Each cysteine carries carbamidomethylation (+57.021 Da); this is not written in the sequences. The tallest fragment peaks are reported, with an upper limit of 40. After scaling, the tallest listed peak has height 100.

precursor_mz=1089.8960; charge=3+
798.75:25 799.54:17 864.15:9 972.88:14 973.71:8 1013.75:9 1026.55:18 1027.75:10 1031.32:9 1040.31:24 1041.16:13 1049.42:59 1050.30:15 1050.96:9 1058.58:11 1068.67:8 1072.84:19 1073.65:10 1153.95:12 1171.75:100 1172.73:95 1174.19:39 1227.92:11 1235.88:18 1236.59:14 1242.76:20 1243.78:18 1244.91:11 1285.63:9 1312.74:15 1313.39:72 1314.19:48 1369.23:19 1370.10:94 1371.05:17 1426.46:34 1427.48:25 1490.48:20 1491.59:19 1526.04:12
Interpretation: M[Oxidation]AAQIIGNM[Oxidation]YSLTDQKDLAPYLPSVTPGLK
ID confidence: 0.90
Modifications: oxidation on M1 and oxidation on M9
Calculated monoisotopic mass: 3266.6567 Da
Intensity explained: 30%
Bonds covered: 7 of 29
Labelled peaks:
mz,ion
798.75,y8
1171.75,y11
1242.76,y12
864.15,y16(2+)
1153.95,y21(2+)
1312.74,y24(2+)
1369.23,y25(2+)
1013.75,b18(2+)
1049.42,b19(2+)
1235.88,b22(2+)
1243.78,y12+i

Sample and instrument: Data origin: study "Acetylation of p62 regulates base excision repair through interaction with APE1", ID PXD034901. Sampled organism(s): Homo sapiens. The sample: material: cells; genotype: Flag-p62 K264Q (acetylation-mimic) expression; treatment: pull-down bait Flag-p62-K264Q; extract: Flag-M2 affinity purification. Proteins were proteolysed with trypsin. Instrument: LTQ Orbitrap Elite; fragmentation: CID. Fragment masses are of low resolution, good to about 0.5 m/z.